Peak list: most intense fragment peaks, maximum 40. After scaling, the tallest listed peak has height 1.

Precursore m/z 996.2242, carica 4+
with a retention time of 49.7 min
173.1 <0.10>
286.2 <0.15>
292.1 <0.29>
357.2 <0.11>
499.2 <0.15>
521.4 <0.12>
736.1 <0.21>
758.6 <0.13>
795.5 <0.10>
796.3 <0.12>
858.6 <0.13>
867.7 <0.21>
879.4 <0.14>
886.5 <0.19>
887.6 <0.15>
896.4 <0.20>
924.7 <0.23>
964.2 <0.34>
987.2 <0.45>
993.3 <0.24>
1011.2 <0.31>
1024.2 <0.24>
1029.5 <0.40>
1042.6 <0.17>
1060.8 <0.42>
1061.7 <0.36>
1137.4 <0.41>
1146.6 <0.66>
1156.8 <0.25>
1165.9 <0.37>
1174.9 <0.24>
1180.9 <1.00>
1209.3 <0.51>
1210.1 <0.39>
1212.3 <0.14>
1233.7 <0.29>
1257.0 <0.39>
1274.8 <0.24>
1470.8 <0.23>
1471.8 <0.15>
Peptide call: FYSQQNQPNLDTQSGPESLLNSQSSESKPQTPSQTK via the M+1 peak - tentative, 45%
Observed mass: 3980.868 Da (M+1 peak)
Peak assignments:
758.6: y21^3
867.7: y16^2
879.4: b7-NH3
886.5: y8
896.4: b7
993.3: b8
1011.2: b18^2
1024.2: y19^2
1029.5: y29^3
1137.4: y21^2
1156.8: y22-H2O^2
1165.9: y22^2
1209.3: y23^2

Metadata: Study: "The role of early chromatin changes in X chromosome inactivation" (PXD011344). Taxonomy: Mus musculus. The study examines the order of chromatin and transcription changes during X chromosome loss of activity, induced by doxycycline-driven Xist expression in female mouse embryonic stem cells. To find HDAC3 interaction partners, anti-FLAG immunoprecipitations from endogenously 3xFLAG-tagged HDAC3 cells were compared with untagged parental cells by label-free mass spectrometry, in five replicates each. Recorded for this sample: strain: TX1072 female embryonic stem cell line or derived clone; material: embryonic stem cell nuclear extract; extract: anti-FLAG immunoprecipitation, on-bead digest. Digestion enzyme: trypsin. Run on Orbitrap Fusion, fragmented with HCD. Fragment masses are of low resolution, good to about 0.5 m/z.